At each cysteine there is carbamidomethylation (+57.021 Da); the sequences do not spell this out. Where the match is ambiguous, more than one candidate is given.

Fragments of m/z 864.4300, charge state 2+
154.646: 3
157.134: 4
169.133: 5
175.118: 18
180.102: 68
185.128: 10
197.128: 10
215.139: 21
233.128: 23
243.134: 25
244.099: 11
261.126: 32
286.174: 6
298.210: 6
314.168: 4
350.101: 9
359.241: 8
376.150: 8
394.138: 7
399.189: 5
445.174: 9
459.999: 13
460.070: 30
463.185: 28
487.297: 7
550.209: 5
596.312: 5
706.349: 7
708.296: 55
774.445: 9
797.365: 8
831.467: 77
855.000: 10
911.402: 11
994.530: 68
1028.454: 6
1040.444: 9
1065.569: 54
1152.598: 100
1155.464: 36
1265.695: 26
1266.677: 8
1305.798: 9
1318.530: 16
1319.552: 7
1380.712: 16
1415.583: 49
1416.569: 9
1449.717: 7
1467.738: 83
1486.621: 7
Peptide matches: {"LM[Oxidation]SDLSAYGSSIQALR": 0.90}
Modifications: oxidation on M2 | Share of listed intensity explained: 56% | Bonds covered: 11 of 15 | Source protein: Spectrin alpha chain, non-erythrocytic 1 (SPTAN1, Q13813) | Location: 935-950 | Residues the ladder does not order: L1-M2, S10-I12, A14-L15
Identified fragments: 157.134 is AL-28 internal, 175.118 is y1, 185.128 is AL internal, 197.128 is b2-64, 233.128 is a2, 261.126 is b2, 350.101 is M[Oxidation]SD internal, 359.241 is y3, 399.189 is b4-64, 445.174 is b4-18, 463.185 is b4, 487.297 is y4, 774.445 is y7, 831.467 is y8, 994.530 is y9, 1065.569 is y10, 1152.598 is y11, 1265.695 is y12, 1380.712 is y13, 1449.717 is y14-18, 1467.738 is y14

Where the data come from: The biological source of the sample is Homo sapiens. The sample: strain: U2OS; material: whole cell lysate; method: SILAC (light vs heavy arginine), Q Exactive Top10 DDA. Peptides were fragmented with HCD.